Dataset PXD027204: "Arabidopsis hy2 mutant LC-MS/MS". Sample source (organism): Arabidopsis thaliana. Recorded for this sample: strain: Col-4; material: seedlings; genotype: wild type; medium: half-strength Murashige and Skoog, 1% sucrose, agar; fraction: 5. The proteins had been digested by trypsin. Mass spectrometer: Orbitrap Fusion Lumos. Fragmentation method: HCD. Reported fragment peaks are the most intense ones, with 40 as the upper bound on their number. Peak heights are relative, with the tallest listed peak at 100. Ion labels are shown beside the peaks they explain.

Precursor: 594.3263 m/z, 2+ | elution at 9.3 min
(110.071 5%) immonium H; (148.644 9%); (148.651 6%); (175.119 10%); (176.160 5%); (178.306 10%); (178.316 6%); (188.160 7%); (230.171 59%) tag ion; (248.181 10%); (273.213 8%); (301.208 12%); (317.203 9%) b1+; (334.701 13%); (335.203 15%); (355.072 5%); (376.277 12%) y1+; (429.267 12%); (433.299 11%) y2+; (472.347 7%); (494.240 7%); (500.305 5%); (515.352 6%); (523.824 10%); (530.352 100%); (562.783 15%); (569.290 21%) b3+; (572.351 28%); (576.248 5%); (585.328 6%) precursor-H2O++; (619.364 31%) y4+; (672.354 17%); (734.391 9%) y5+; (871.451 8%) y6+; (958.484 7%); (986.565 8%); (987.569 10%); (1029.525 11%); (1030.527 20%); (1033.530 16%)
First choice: (+229.16)-SHDGEGK(+229.16)
Confidence in the match: 99%
Chemical formula: C44[13C]8H84N12[15N]2O17; Error: +2.7 ppm; Intensity explained: 30%; Cleavages seen: 5 of 6; Organism: Arabidopsis thaliana